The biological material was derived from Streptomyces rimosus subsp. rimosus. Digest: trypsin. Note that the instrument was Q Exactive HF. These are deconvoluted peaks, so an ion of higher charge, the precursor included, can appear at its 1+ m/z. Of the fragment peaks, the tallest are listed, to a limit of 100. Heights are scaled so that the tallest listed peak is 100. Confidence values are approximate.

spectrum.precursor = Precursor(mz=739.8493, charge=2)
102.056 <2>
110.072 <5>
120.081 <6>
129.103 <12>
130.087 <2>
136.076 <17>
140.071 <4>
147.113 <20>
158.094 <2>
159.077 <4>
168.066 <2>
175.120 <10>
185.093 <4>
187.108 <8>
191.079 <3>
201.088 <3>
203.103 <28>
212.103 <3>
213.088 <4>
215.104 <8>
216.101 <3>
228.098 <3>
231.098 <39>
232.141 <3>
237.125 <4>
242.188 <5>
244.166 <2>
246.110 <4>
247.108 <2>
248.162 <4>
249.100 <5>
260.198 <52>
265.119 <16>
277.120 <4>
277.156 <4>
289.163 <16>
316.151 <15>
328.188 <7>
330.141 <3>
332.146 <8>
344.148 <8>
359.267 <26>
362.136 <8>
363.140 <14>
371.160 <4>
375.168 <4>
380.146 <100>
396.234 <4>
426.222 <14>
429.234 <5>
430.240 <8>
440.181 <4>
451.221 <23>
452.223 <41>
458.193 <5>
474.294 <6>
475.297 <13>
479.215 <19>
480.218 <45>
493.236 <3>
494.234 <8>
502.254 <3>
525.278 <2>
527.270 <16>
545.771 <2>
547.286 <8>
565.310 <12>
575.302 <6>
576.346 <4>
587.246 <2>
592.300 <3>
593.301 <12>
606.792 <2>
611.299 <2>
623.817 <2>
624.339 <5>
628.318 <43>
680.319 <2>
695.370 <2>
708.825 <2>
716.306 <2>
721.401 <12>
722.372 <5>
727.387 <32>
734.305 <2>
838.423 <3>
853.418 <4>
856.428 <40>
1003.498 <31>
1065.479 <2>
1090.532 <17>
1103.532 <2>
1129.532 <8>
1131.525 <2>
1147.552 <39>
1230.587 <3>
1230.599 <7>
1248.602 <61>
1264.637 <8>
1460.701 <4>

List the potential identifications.
TETGSFEVTTHGGR
Chance of being right: 99%
Other contenders: none

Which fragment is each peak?
175.120,y1
232.141,y2
289.163,y3
426.222,y4
527.270,y5
628.318,y6
727.387,y7
856.428,y8
1003.498,y9
502.254,y9^2+
1090.532,y10
545.771,y10^2+
1147.552,y11
1248.602,y12
231.098,b2
332.146,b3
158.094,y1-17
838.423,y8-18
1129.532,y11-18
1230.587,y12-18
680.319,y13-18^2+
213.088,b2-18
371.160,b4-18
458.193,b5-18
734.305,b7-18
203.103,a2
228.098,TGS-18 internal
246.110,TGS internal
102.056,Imm-E
110.072,Imm-H
120.081,Imm-F